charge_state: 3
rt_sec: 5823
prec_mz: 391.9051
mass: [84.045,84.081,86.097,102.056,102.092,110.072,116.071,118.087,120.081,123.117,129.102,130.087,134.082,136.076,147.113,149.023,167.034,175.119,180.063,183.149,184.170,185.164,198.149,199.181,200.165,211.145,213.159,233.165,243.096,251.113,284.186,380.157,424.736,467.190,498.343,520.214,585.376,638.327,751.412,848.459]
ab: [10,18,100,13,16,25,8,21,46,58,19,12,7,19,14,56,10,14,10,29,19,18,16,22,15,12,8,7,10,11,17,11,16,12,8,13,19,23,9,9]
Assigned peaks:
175.119	y1+
638.327	y4+
751.412	y5+
848.459	y6+
424.736	y6++
213.159	b2+
185.164	a2+
86.097	immonium L/I
136.076	immonium Y
Candidates: {"VLLPIYK[+58.0055]NR": 0.70}
Precursor neutral mass: 1172.693 Da

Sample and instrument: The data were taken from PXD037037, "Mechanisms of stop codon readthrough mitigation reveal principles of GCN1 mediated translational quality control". Species in the dataset: Caenorhabditis elegans and Homo sapiens. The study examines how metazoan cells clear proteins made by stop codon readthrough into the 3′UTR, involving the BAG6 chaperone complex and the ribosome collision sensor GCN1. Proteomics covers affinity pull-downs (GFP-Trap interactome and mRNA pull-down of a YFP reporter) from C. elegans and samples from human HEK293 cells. Digest: trypsin. Recorded with HCD fragmentation (instrument: Q Exactive HF).